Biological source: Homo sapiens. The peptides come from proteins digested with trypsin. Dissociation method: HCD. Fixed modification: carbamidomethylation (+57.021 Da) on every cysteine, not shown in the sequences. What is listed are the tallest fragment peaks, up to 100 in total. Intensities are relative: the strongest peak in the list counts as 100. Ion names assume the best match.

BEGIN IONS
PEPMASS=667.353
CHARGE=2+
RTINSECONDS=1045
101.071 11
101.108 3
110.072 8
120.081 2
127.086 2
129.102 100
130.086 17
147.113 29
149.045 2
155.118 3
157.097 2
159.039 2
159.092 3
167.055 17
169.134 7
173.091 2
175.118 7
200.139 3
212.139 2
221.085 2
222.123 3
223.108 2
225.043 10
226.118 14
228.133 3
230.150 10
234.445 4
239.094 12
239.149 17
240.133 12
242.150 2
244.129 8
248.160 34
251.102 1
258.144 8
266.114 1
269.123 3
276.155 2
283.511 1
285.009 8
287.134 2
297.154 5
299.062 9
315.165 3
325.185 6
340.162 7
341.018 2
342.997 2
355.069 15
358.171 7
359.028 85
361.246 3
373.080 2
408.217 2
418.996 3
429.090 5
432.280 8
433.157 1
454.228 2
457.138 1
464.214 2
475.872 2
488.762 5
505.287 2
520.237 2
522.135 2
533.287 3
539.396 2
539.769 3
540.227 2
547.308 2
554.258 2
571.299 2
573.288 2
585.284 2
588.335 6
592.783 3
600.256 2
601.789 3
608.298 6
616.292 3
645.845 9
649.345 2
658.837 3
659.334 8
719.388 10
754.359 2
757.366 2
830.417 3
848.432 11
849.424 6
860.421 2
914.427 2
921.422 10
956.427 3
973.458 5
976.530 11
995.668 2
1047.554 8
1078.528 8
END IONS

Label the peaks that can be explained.
y1-H2O = 129.102, y2 = 248.160, y1 = 147.113, y1-NH3 = 130.086, y9 = 976.530, y8 = 848.432, y2-H2O = 230.150, y7 = 719.388, y10 = 1047.554, y4 = 432.280, b3-H2O = 340.162, b3 = 358.171, y11 2+ = 588.335, b9 = 973.458, y9 2+ = 488.762, y8-H2O = 830.417, imm K = 101.108, prec-NH3 2+ = 658.837, b9-NH3 = 956.427, b2-H2O = 269.123, y3 = 361.246, y5 = 547.308, b11-H2O 2+ = 585.284, b1 = 159.039, b2 = 287.134

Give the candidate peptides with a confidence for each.
[Carbamyl]-DKAKETADAITK
How sure: high

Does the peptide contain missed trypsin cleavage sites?
2 altogether: after K2 and K4.

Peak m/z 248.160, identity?
What appears at m/z 248.160 is y2, namely the last 2 residues (TK), charge 1+.

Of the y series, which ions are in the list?
y1, y2, y3, y4, y5, y7, y8, y9, y10 and y11.

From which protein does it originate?
Receptor expression-enhancing protein 5 (REEP5, Q00765), residues 161 to 172.